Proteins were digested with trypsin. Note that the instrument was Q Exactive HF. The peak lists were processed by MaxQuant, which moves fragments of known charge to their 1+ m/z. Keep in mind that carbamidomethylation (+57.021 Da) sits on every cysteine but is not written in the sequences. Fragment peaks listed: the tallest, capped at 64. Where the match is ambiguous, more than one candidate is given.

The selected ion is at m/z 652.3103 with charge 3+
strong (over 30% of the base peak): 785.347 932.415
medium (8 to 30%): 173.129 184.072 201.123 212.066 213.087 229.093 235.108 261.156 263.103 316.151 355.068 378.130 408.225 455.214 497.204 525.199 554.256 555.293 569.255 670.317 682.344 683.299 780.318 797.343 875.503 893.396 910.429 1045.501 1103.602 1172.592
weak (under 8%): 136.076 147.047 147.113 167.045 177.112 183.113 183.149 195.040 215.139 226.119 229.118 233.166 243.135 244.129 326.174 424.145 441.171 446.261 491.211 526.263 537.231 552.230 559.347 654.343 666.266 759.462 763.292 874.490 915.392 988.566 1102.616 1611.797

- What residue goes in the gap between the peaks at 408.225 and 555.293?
  Gap 147.068: phenylalanine (F), residue mass 147.068.

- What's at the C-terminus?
  K (lysine).

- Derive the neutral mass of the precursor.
  The expression (m/z − 1.00728) × 3 evaluates to 1953.909 Da.

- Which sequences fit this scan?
  NNPDLENLLFDDFFNK
Posterior probability: 99%

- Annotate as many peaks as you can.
  147.113 -> y1 | 261.156 -> y2 | 408.225 -> y3 | 555.293 -> y4 | 670.317 -> y5 | 785.347 -> y6 | 932.415 -> y7 | 1045.501 -> y8 | 229.093 -> b2 | 441.171 -> b4 | 554.256 -> b5 | 683.299 -> b6 | 797.343 -> b7 | 910.429 -> b8 | 244.129 -> y2-NH3 | 915.392 -> y7-NH3 | 212.066 -> b2-NH3 | 424.145 -> b4-NH3 | 537.231 -> b5-NH3 | 666.266 -> b6-NH3 | 780.318 -> b7-NH3 | 893.396 -> b8-NH3 | 526.263 -> a5 | 201.123 -> int DL-CO | 213.087 -> int PD | 215.139 -> int LE-CO | 229.118 -> int DL | 235.108 -> int FD-CO | 243.135 -> int LE | 263.103 -> int FD | 326.174 -> int PDL | 378.130 -> int FDD | 455.214 -> int PDLE | 491.211 -> int LFDD | 525.199 -> int FDDF | 569.255 -> int PDLEN | 682.344 -> int PDLENL